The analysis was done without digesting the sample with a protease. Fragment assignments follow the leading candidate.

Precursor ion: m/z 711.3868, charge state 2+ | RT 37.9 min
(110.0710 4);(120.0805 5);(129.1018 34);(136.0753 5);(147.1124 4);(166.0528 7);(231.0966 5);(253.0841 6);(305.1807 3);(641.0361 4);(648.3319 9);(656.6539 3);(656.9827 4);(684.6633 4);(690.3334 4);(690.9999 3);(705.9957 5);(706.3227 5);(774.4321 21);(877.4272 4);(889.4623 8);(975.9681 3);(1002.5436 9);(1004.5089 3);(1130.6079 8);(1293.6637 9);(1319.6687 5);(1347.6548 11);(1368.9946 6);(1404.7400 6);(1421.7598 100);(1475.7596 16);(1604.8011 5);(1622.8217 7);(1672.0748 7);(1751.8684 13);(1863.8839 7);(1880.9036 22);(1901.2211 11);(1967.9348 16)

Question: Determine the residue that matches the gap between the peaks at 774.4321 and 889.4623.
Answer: The peaks are 115.0302 apart, matching aspartate (D) with residue mass 115.0269.

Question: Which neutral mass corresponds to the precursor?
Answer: 1420.759 Da, which is the difference m/z − 1.00728 multiplied by 2.

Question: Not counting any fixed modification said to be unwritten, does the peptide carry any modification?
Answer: Nope.

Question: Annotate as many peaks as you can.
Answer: y1-H2O at 129.1018 | Imm-Y at 136.0753 | y1 at 147.1124 | y3 at 305.1807 | b5 at 648.3319 | y8 at 774.4321 | y9 at 889.4623 | y10 at 1002.5436 | b9 at 1004.5089 | y11 at 1130.6079 | y12 at 1293.6637 | precursor at 1421.7598

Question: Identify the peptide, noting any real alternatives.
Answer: KYQLDPTASISAK
Posterior probability: 99%

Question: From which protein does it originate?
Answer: Non-selective voltage-gated ion channel VDAC2 (VDAC2, P68002), residues 235 to 247 (shared; other genes: 1).